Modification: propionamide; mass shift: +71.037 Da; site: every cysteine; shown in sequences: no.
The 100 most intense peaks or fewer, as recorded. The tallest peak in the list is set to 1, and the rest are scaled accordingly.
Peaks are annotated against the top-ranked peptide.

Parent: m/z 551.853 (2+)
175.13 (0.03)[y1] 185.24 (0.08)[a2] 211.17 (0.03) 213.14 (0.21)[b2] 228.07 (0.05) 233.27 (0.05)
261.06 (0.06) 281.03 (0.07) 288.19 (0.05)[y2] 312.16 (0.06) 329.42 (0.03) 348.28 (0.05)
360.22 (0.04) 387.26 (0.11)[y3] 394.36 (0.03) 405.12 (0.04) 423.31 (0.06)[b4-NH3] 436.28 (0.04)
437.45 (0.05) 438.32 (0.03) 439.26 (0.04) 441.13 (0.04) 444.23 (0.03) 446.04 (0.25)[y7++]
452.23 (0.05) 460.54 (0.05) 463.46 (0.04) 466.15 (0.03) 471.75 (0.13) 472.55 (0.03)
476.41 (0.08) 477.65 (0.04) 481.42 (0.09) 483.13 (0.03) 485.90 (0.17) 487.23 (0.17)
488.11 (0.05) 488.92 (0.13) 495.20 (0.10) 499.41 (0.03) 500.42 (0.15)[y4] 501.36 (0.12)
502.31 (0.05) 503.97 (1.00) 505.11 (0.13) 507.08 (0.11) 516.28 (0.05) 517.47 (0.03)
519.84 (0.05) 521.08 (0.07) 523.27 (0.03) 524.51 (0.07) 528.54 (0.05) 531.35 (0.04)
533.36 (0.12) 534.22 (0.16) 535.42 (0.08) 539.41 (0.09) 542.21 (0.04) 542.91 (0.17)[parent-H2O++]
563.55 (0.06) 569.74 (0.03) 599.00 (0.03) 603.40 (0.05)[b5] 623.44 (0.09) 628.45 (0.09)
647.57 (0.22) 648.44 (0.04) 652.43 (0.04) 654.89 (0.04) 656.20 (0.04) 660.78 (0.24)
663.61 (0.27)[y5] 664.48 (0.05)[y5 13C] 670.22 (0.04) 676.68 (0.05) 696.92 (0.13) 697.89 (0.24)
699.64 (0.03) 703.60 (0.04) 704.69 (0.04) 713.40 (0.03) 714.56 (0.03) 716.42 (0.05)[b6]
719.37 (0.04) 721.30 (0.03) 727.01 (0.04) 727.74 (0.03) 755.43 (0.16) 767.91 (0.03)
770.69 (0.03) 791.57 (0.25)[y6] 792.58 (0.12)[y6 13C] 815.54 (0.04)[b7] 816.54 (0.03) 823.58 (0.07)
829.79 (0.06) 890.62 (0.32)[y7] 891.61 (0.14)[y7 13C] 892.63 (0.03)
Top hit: VLVQYLVLR
Reliability: 99%
Elemental formula: C53H91N13O12; Monoisotopic mass: 1101.6910 Da; Cleavages seen: 7 of 8; From protein: Putative peptidyl-tRNA hydrolase PTRHD1 (PTRHD1, Q6GMV3); Location: 24-32; Species: Homo sapiens; Measured neutral mass: 1101.691 Da; Cleavage: one end was not made by the enzyme

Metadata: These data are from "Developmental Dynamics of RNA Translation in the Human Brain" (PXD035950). The biological material was derived from Homo sapiens. The sample: material: neurons. Proteins were subjected to digestion with trypsin. How were the spectra acquired? On LTQ Orbitrap Velos, using CID. The fragment scans are low resolution (about ±0.5 m/z).